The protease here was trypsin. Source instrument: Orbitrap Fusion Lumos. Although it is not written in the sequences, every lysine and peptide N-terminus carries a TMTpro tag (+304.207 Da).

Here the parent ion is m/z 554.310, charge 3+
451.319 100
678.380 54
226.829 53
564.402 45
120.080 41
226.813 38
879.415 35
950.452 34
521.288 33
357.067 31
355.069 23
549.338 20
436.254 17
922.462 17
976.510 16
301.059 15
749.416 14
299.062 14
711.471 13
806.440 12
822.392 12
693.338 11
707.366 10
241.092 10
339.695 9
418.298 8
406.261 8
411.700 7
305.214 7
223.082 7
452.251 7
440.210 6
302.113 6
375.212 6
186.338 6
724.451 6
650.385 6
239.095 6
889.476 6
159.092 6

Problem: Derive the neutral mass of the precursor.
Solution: Computed: 1659.908 Da. Method: (m/z − 1.00728) × 3.

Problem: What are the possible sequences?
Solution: TDWDGAFLK
Match confidence: 99%

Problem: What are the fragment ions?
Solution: 451.32 -> y1, 564.40 -> y2, 711.47 -> y3, 406.26 -> b1, 521.29 -> b2, 707.37 -> b3, 822.39 -> b4, 879.42 -> b5, 950.45 -> b6, 922.46 -> a6, 302.11 -> int(DW), 120.08 -> imm F, 159.09 -> imm W, 305.21 -> intact tag